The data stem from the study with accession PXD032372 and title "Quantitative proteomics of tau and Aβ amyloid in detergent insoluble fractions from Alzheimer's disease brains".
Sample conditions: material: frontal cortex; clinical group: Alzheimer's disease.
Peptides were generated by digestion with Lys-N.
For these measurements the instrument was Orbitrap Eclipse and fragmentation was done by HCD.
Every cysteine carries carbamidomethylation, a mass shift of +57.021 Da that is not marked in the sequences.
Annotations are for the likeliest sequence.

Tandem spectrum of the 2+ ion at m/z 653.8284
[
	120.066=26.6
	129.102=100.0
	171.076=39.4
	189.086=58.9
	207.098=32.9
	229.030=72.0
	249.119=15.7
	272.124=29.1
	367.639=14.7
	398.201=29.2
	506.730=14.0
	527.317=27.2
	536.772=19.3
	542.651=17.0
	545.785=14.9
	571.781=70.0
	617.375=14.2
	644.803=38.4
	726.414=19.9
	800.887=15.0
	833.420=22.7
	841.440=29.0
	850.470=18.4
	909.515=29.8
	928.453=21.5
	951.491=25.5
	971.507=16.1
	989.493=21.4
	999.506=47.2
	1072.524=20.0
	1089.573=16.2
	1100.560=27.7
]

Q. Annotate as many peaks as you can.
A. 120.066: y1, 189.086: y2-H2O, 207.098: y2, 527.317: b5, 726.414: b7, 841.440: b8, 999.506: b10, 1100.560: b11

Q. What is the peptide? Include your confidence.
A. {"KDLGLAQDSATST": 0.99}

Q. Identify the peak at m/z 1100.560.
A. m/z 1100.560 is identified as b11, representing the first 11 residues (KDLGLAQDSAT), charge 1+.

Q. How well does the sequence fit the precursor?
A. Calculated m/z 653.8279 implies an error of +0.8 ppm.